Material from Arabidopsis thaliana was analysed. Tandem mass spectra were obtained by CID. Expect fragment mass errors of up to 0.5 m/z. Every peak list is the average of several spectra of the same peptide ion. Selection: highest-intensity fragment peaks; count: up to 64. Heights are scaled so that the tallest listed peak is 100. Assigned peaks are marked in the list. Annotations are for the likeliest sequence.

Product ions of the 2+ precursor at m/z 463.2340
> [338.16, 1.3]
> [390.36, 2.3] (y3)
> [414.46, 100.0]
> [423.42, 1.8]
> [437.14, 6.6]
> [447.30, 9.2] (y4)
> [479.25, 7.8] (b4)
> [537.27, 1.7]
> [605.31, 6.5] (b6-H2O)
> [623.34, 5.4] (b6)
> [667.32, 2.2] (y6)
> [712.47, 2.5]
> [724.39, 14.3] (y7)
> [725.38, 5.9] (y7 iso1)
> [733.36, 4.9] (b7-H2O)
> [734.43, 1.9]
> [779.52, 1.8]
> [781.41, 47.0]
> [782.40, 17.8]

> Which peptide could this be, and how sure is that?
1. [iTRAQ4plex]-GGGYGSQR 0.99

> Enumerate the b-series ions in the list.
b4 and b6.

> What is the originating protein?
29 kDa ribonucleoprotein, chloroplastic (CP29A, Q43349), residues 223 to 230.

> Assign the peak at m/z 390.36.
mz=390.36; ion=y3; description=the last 3 residues (SQR), charge 1+

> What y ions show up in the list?
y3, y4, y6 and y7.